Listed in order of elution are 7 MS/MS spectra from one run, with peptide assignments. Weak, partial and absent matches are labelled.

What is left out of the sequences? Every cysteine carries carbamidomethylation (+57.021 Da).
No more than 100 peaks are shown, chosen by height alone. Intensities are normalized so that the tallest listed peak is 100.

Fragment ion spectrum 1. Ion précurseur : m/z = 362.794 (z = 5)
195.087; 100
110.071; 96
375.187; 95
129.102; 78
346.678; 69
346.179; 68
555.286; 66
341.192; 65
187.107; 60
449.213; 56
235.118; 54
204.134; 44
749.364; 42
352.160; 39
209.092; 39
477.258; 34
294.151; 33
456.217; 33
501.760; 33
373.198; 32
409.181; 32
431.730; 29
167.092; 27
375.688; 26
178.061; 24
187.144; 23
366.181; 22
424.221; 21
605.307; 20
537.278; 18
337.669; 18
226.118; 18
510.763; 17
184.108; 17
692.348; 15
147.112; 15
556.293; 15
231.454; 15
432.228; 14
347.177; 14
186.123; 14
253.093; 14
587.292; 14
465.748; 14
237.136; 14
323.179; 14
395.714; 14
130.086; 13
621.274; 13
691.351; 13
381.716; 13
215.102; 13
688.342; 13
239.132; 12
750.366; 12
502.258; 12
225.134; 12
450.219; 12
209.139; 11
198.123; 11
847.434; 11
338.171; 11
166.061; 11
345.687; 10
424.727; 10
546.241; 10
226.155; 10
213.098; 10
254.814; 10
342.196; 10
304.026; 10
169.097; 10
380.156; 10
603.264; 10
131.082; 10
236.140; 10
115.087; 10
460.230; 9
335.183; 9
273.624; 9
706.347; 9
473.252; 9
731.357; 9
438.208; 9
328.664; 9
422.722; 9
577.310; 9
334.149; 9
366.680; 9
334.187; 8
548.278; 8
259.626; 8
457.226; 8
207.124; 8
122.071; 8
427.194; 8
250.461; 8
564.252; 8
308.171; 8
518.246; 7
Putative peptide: NKPHVN[Deamidated]VGTIGHVDHGK, probability 0.98
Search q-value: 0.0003 | Species: Helicobacter cinaedi
Identified fragments:
m/z 110.071: imm. H
m/z 129.102: y_1-H2O
m/z 130.086: y_1-NH3
m/z 147.112: y_1
m/z 167.092: int(GH-CO)
m/z 186.123: y_2-H2O
m/z 187.107: y_2-NH3
m/z 195.087: int(GH)
m/z 204.134: y_2
m/z 207.124: int(PH-CO)
m/z 209.139: int(HV-CO)
m/z 215.102: int(VN[Deamidated])
m/z 225.134: b_2-H2O
m/z 226.118: b_2-NH3
m/z 226.155: int(KP)
m/z 231.454: y_6^3+
m/z 235.118: int(PH)
m/z 237.136: int(HV)
m/z 239.132: b_4^2+
m/z 250.461: y_7^3+
m/z 253.093: int(DH)
m/z 308.171: int(IGH)
m/z 323.179: y_3-H2O
m/z 334.187: int(PHV)
m/z 337.669: b_6-NH3^2+
m/z 338.171: b_6-NH3^2+ isotope
m/z 341.192: y_3
m/z 342.196: y_3 isotope
m/z 346.179: b_6^2+
m/z 346.678: y_6^2+
m/z 347.177: y_6^2+ isotope
m/z 352.160: int(HVN[Deamidated])
m/z 366.181: y_7-H2O^2+
m/z 366.680: y_7-H2O^2+ isotope
m/z 375.187: y_7^2+
m/z 375.688: y_7^2+ isotope
m/z 395.714: b_7^2+
m/z 409.181: int(GHVD)
m/z 422.722: y_8-H2O^2+
m/z 424.221: b_8^2+
m/z 431.730: y_8^2+
m/z 432.228: y_8^2+ isotope
m/z 438.208: y_4-H2O
m/z 449.213: int(PHVN[Deamidated])
m/z 450.219: int(PHVN[Deamidated]) isotope
m/z 456.217: y_4
m/z 460.230: b_4-NH3
m/z 465.748: b_9-H2O^2+
m/z 473.252: y_9-H2O^2+
m/z 477.258: b_4
m/z 501.760: y_10-H2O^2+
m/z 502.258: y_10-H2O^2+ isotope
m/z 510.763: y_10^2+
m/z 537.278: y_5-H2O
m/z 548.278: int(PHVN[Deamidated]V)
m/z 555.286: y_5
m/z 556.293: y_5 isotope
m/z 605.307: int(PHVN[Deamidated]VG)
m/z 691.351: b_6
m/z 692.348: y_6
m/z 731.357: y_7-H2O
m/z 749.364: y_7
m/z 750.366: y_7 isotope
m/z 847.434: b_8

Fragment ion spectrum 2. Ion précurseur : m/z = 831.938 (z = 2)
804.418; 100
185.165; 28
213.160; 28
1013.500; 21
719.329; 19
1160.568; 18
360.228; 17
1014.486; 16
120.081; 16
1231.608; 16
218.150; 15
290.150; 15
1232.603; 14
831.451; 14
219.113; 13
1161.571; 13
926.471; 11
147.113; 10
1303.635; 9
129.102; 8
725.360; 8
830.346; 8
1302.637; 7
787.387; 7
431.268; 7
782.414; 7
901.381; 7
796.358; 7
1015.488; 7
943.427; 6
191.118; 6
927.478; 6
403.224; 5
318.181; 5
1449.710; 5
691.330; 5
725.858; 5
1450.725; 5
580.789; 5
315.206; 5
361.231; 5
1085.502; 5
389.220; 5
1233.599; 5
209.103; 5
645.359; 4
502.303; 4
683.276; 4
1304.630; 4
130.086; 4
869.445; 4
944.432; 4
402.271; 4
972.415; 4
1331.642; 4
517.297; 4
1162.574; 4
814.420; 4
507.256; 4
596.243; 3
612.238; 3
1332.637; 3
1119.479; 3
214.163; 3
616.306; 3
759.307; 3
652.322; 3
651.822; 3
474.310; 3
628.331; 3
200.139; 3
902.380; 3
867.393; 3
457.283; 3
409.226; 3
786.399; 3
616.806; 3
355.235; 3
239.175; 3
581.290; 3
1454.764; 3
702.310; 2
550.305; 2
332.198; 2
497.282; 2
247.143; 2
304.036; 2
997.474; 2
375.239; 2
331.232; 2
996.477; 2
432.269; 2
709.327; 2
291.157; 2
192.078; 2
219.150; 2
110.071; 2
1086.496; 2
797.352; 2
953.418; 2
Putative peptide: LVFAAFSGSHQDAIAK picked at isotope +1, probability 0.99
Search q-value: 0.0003 | Species: Helicobacter cinaedi
Identified fragments:
m/z 110.071: imm. H
m/z 120.081: imm. F
m/z 129.102: y_1-H2O
m/z 130.086: y_1-NH3
m/z 147.113: y_1
m/z 185.165: a_2
m/z 191.118: int(FA-CO)
m/z 200.139: y_2-H2O
m/z 213.160: b_2
m/z 214.163: b_2 isotope
m/z 218.150: y_2
m/z 219.113: int(FA)
m/z 219.150: int(VF-CO)
m/z 247.143: int(VF)
m/z 290.150: int(FAA)
m/z 318.181: int(VFA)
m/z 331.232: y_3
m/z 360.228: b_3
m/z 361.231: b_3 isotope
m/z 389.220: int(VFAA)
m/z 402.271: y_4
m/z 431.268: b_4
m/z 432.269: b_4 isotope
m/z 474.310: a_5
m/z 502.303: b_5
m/z 507.256: y_10^2+
m/z 517.297: y_5
m/z 580.789: y_11^2+
m/z 581.290: y_11^2+ isotope
m/z 616.306: y_12^2+
m/z 616.806: y_12^2+ isotope
m/z 628.331: y_6-NH3
m/z 645.359: y_6
m/z 651.822: y_13^2+
m/z 652.322: y_13^2+ isotope
m/z 725.360: y_14^2+
m/z 725.858: y_14^2+ isotope
m/z 782.414: y_7
m/z 869.445: y_8
m/z 926.471: y_9
m/z 927.478: y_9 isotope
m/z 996.477: y_10-NH3
m/z 997.474: y_10-NH3 isotope
m/z 1013.500: y_10
m/z 1160.568: y_11
m/z 1161.571: y_11 isotope
m/z 1162.574: y_11 2nd isotope
m/z 1231.608: y_12
m/z 1232.603: y_12 isotope
m/z 1233.599: y_12 2nd isotope
m/z 1302.637: y_13
m/z 1303.635: a_13
m/z 1304.630: a_13 isotope
m/z 1331.642: b_13
m/z 1332.637: b_13 isotope
m/z 1449.710: y_14
m/z 1450.725: y_14 isotope

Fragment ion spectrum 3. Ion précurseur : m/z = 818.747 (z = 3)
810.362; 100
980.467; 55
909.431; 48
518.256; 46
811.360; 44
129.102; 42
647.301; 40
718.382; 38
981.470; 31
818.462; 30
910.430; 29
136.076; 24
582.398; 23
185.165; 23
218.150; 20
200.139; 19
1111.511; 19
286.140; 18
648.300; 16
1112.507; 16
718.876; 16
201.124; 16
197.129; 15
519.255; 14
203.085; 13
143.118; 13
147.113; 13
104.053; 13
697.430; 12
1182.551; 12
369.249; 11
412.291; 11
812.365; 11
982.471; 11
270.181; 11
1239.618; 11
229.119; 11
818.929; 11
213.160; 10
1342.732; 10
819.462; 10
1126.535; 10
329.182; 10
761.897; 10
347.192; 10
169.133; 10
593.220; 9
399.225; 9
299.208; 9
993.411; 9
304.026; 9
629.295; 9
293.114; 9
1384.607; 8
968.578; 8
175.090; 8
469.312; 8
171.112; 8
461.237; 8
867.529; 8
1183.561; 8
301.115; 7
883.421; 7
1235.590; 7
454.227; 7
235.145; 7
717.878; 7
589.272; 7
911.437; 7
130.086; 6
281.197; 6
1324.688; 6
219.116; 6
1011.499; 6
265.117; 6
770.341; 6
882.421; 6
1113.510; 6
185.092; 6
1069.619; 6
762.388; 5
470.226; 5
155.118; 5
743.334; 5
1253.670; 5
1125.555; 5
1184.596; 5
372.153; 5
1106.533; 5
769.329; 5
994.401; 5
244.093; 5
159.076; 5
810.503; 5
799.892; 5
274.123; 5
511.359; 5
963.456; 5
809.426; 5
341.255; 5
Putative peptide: AKVIGIDLGTTN[Deamidated]SAMAVYEGNEAK picked at isotope +1, probability 0.90
Species: Helicobacter cinaedi
Identified fragments:
m/z 104.053: imm. M
m/z 129.102: y_1-H2O
m/z 130.086: y_1-NH3
m/z 136.076: imm. Y
m/z 143.118: int(IG-CO)
m/z 147.113: y_1
m/z 159.076: int(GT)
m/z 171.112: int(IG)
m/z 175.090: int(AM-CO)
m/z 185.165: int(VI-CO)
m/z 200.139: b_2
m/z 201.124: y_2-NH3
m/z 203.085: int(AM)
m/z 213.160: int(VI)
m/z 218.150: y_2
m/z 229.119: int(ID)
m/z 244.093: int(NE)
m/z 265.117: int(YE-CO)
m/z 270.181: int(VIG)
m/z 274.123: int(AMA)
m/z 281.197: b_3-H2O
m/z 286.140: int(GID)
m/z 293.114: int(YE)
m/z 299.208: b_3
m/z 301.115: int(EGN)
m/z 329.182: y_3-H2O
m/z 341.255: int(KVI)
m/z 347.192: y_3
m/z 372.153: int(GNEA)
m/z 399.225: int(IGID)
m/z 412.291: b_4
m/z 461.237: y_4
m/z 469.312: b_5
m/z 518.256: y_5
m/z 519.255: y_5 isotope
m/z 582.398: b_6
m/z 629.295: y_6-H2O
m/z 647.301: y_6
m/z 648.300: y_6 isotope
m/z 697.430: b_7
m/z 743.334: y_14^2+
m/z 810.362: y_7
m/z 810.503: b_8
m/z 811.360: y_7 isotope
m/z 812.365: y_7 2nd isotope
m/z 867.529: b_9
m/z 909.431: y_8
m/z 910.430: y_8 isotope
m/z 911.437: y_8 2nd isotope
m/z 968.578: b_10
m/z 980.467: y_9
m/z 981.470: y_9 isotope
m/z 982.471: y_9 2nd isotope
m/z 1069.619: b_11
m/z 1111.511: y_10
m/z 1112.507: y_10 isotope
m/z 1113.510: y_10 2nd isotope
m/z 1182.551: y_11
m/z 1183.561: y_11 isotope
m/z 1253.670: b_13-H2O
m/z 1342.732: b_14
m/z 1384.607: y_13

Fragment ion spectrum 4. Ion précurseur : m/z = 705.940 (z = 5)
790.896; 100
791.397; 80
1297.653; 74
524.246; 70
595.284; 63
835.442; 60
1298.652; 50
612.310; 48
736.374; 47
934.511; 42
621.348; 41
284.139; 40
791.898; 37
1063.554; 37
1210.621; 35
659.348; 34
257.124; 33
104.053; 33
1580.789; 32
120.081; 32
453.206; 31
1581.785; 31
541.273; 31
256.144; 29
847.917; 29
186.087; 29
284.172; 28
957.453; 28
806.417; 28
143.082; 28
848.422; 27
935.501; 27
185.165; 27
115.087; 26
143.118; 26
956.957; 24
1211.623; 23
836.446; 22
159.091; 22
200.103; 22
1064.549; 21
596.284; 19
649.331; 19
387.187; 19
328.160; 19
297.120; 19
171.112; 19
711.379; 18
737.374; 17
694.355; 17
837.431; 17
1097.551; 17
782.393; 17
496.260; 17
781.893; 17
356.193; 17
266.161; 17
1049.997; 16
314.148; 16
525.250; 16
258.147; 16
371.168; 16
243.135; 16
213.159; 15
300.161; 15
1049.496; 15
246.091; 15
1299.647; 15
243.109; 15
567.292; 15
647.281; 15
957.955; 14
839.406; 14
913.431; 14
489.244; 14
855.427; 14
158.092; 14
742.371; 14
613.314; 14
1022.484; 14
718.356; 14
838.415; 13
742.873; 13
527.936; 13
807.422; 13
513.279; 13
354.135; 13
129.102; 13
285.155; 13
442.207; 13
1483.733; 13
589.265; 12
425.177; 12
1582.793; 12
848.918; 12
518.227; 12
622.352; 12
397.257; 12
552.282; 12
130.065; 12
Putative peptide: AANAGGVAVSGLEMAQNASMNPWSFEVVDSHLHK picked at isotope +1, probability 0.98
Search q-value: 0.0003 | Species: Helicobacter cinaedi
Identified fragments:
m/z 104.053: imm. M
m/z 115.087: a_2
m/z 120.081: imm. F
m/z 129.102: y_1-H2O
m/z 143.082: b_2
m/z 143.118: int(VA-CO)
m/z 158.092: int(AN-CO)
m/z 159.091: imm. W
m/z 171.112: int(VA)
m/z 186.087: int(AN)
m/z 200.103: int(AQ)
m/z 243.109: int(QN)
m/z 243.135: int(LE)
m/z 246.091: int(MN)
m/z 256.144: int(PW-CO)
m/z 257.124: b_3
m/z 258.147: int(AVS)
m/z 266.161: y_2-H2O
m/z 284.139: int(PW)
m/z 284.172: y_2
m/z 285.155: int(AGGV)
m/z 314.148: int(AQN)
m/z 328.160: b_4
m/z 387.187: int(SGLE)
m/z 397.257: y_3
m/z 425.177: b_6-NH3
m/z 442.207: b_6
m/z 453.206: int(DSHL)
m/z 513.279: a_7
m/z 524.246: b_7-NH3
m/z 525.250: b_7-NH3 isotope
m/z 541.273: b_7
m/z 595.284: b_8-NH3
m/z 596.284: b_8-NH3 isotope
m/z 612.310: b_8
m/z 613.314: b_8 isotope
m/z 621.348: y_5
m/z 622.352: y_5 isotope
m/z 647.281: int(PWSFE)
m/z 649.331: y_11^2+
m/z 694.355: b_9-NH3
m/z 711.379: b_9
m/z 718.356: y_6-H2O
m/z 736.374: y_6
m/z 737.374: y_6 isotope
m/z 742.371: y_12^2+
m/z 742.873: y_12^2+ isotope
m/z 781.893: y_13-H2O^2+
m/z 782.393: y_13-H2O^2+ isotope
m/z 790.896: y_13^2+
m/z 791.397: y_13^2+ isotope
m/z 791.898: y_13^2+ 2nd isotope
m/z 835.442: y_7
m/z 836.446: y_7 isotope
m/z 839.406: y_14-NH3^2+
m/z 847.917: y_14^2+
m/z 848.422: y_14^2+ isotope
m/z 848.918: y_14^2+ 2nd isotope
m/z 855.427: b_11
m/z 913.431: y_15^2+
m/z 934.511: y_8
m/z 956.957: y_16^2+
m/z 957.453: y_16^2+ isotope
m/z 957.955: y_16^2+ 2nd isotope
m/z 1049.496: y_18^2+
m/z 1049.997: y_18^2+ isotope
m/z 1063.554: y_9
m/z 1064.549: y_9 isotope
m/z 1097.551: b_13
m/z 1210.621: y_10
m/z 1211.623: y_10 isotope
m/z 1297.653: y_11
m/z 1298.652: y_11 isotope
m/z 1299.647: y_11 2nd isotope
m/z 1483.733: y_12
m/z 1580.789: y_13
m/z 1581.785: y_13 isotope
m/z 1582.793: y_13 2nd isotope

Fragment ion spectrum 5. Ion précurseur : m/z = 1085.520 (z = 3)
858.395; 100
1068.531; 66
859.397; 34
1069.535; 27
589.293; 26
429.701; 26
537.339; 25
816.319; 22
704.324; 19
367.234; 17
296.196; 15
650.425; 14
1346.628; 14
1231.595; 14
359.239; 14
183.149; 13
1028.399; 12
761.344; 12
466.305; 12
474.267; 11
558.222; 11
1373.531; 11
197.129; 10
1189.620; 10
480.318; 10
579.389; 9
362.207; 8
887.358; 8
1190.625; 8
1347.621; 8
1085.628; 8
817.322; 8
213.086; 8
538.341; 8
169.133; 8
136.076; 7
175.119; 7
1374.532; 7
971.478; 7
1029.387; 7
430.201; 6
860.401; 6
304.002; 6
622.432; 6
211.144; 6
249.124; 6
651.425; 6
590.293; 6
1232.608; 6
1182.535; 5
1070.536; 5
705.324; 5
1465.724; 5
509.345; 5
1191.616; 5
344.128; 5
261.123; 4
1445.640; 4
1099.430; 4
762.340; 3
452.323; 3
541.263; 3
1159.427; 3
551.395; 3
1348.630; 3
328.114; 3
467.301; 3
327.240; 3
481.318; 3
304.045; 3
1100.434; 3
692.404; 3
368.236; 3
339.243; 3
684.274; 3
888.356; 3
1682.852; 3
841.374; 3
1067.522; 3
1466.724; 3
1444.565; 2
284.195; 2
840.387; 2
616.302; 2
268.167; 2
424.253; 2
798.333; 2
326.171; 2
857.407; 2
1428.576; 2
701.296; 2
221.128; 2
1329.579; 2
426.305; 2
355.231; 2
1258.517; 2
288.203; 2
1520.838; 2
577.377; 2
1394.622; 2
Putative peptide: LGIPVVAPLDTNCDPDMVDYPIPGN[Deamidated]DDAIR picked at isotope +1, probability 0.90
Species: Helicobacter cinaedi
Identified fragments:
m/z 136.076: imm. Y
m/z 169.133: int(PV-CO)
m/z 175.119: y_1
m/z 183.149: int(IP-CO)
m/z 197.129: int(PV)
m/z 211.144: int(IP)
m/z 213.086: int(DP)
m/z 261.123: int(YP)
m/z 268.167: int(GIP)
m/z 284.195: b_3
m/z 288.203: y_2
m/z 296.196: int(PVV)
m/z 326.171: int(PLD)
m/z 328.114: int(DPD)
m/z 344.128: int(PDM)
m/z 359.239: y_3
m/z 367.234: int(GIPV)
m/z 368.236: int(GIPV) isotope
m/z 429.701: y_8^2+
m/z 430.201: y_8^2+ isotope
m/z 452.323: a_5
m/z 474.267: y_4
m/z 480.318: b_5
m/z 481.318: b_5 isotope
m/z 541.263: int(PLDTN)
m/z 551.395: a_6
m/z 558.222: int(PDMVD)
m/z 579.389: b_6
m/z 589.293: y_5
m/z 590.293: y_5 isotope
m/z 616.302: y_11^2+
m/z 622.432: a_7
m/z 650.425: b_7
m/z 651.425: b_7 isotope
m/z 701.296: int(PLDTNC)
m/z 704.324: y_6
m/z 705.324: y_6 isotope
m/z 761.344: y_7
m/z 840.387: y_8-H2O
m/z 841.374: y_8-NH3
m/z 858.395: y_8
m/z 859.397: y_8 isotope
m/z 860.401: y_8 2nd isotope
m/z 971.478: y_9
m/z 1068.531: y_10
m/z 1069.535: y_10 isotope
m/z 1070.536: y_10 2nd isotope
m/z 1231.595: y_11
m/z 1232.608: y_11 isotope
m/z 1346.628: y_12
m/z 1347.621: y_12 isotope
m/z 1348.630: y_12 2nd isotope
m/z 1465.724: b_14
m/z 1466.724: b_14 isotope

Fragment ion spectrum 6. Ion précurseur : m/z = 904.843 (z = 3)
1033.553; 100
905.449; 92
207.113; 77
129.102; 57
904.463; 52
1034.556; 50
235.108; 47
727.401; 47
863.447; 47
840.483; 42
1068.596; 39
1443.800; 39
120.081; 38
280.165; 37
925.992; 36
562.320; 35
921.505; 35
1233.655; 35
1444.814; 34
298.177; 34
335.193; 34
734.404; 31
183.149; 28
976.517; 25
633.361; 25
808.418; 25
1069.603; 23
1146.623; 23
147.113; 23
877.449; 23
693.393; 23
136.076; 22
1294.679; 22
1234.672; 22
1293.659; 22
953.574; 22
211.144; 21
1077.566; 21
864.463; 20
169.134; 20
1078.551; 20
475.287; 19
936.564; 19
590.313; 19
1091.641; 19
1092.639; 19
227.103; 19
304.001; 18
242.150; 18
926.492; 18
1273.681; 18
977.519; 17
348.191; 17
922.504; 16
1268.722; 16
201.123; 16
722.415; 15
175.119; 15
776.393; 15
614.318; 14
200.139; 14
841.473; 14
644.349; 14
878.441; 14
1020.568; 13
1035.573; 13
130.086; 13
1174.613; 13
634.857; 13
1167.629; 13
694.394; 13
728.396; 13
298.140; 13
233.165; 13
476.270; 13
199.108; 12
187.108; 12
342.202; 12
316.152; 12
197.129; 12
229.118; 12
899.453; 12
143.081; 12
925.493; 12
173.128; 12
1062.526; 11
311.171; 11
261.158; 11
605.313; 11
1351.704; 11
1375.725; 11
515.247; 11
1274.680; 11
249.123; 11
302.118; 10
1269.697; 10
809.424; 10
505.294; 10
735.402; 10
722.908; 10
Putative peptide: GDVKDVLLLDVTPLSLGIETAGGISTK picked at isotope +1, probability 0.99
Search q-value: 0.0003 | Species: Helicobacter cinaedi
Identified fragments:
m/z 129.102: y_1-H2O
m/z 130.086: y_1-NH3
m/z 147.113: y_1
m/z 249.123: b_5-H2O^2+
m/z 280.165: int(VTP-H2O)
m/z 298.140: int(DVT-H2O)
m/z 298.177: int(VTP)
m/z 316.152: int(DVT)
m/z 335.193: y_3
m/z 342.202: int(LLD)
m/z 505.294: y_5
m/z 515.247: b_5
m/z 562.320: y_6
m/z 614.318: b_6
m/z 633.361: y_7
m/z 634.857: b_12^2+
m/z 722.415: y_15^2+
m/z 727.401: b_7
m/z 734.404: y_8
m/z 735.402: y_8 isotope
m/z 840.483: b_8
m/z 863.447: y_9
m/z 953.574: b_9
m/z 976.517: y_10
m/z 977.519: y_10 isotope
m/z 1033.553: y_11
m/z 1034.556: y_11 isotope
m/z 1068.596: b_10
m/z 1069.603: b_10 isotope
m/z 1146.623: y_12
m/z 1233.655: y_13
m/z 1268.722: b_12
m/z 1443.800: y_15
m/z 1444.814: y_15 isotope

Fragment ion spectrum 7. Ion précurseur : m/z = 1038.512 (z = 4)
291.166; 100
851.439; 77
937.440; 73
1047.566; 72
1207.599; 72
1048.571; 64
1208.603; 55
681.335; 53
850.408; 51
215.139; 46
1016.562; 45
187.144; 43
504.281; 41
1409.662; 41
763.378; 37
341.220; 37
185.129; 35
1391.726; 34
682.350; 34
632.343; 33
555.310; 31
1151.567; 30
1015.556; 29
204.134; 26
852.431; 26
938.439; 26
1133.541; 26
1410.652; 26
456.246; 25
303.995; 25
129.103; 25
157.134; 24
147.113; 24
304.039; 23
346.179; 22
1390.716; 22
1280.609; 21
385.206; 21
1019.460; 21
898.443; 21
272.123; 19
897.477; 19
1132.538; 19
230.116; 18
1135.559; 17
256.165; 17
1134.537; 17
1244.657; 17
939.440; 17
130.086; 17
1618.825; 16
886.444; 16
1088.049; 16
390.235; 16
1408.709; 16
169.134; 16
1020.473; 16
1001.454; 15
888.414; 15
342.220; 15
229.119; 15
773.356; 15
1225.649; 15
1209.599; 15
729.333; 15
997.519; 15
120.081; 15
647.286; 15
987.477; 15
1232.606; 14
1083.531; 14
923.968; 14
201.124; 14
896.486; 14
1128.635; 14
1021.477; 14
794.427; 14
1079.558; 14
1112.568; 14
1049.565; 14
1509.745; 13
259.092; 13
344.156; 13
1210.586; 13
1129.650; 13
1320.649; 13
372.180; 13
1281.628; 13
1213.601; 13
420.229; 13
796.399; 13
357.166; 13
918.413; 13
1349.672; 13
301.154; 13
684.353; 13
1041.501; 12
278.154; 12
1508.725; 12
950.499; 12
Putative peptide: ALAEAVNNLTN[Deamidated]LTNSQASSLEQTAQAVEEITSSMQNVSGK picked at isotope +1, probability 0.50; else ALAEAVNNLTNLTNSQASSLEQTAQAVEEITSSMQNVSGK picked at isotope +2, probability 0.15; else ALAEAVN[Deamidated]NLTNLTNSQASSLEQTAQAVEEITSSMQNVSGK picked at isotope +1, probability 0.10; else ALAEAVNN[Deamidated]LTNLTNSQASSLEQTAQAVEEITSSMQNVSGK picked at isotope +1, probability 0.10
Identified fragments (top candidate):
m/z 129.103: y_1-H2O
m/z 130.086: y_1-NH3
m/z 147.113: y_1
m/z 157.134: a_2
m/z 185.129: b_2
m/z 204.134: y_2
m/z 256.165: b_3
m/z 272.123: int(AEA)
m/z 291.166: y_3
m/z 385.206: b_4
m/z 390.235: y_4
m/z 456.246: b_5
m/z 504.281: y_5
m/z 555.310: b_6
m/z 632.343: y_6
m/z 763.378: y_7
m/z 850.408: y_8
m/z 896.486: b_9
m/z 937.440: y_9
m/z 938.439: y_9 isotope
m/z 939.440: y_9 2nd isotope
m/z 997.519: b_10
m/z 1112.568: b_11
m/z 1151.567: y_11
m/z 1225.649: b_12
m/z 1280.609: y_12
m/z 1409.662: y_13
m/z 1508.725: y_14
m/z 1509.745: b_15-H2O

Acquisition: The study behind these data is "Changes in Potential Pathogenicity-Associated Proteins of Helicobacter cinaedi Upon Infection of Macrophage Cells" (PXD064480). Sample species: Helicobacter cinaedi CCUG 18818 = ATCC BAA-847. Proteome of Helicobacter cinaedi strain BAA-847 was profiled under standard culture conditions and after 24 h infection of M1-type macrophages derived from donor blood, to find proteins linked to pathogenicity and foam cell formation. Recorded for this sample: strain: ATCC BAA-847. The protease used was trypsin. Instrument = Q Exactive HF.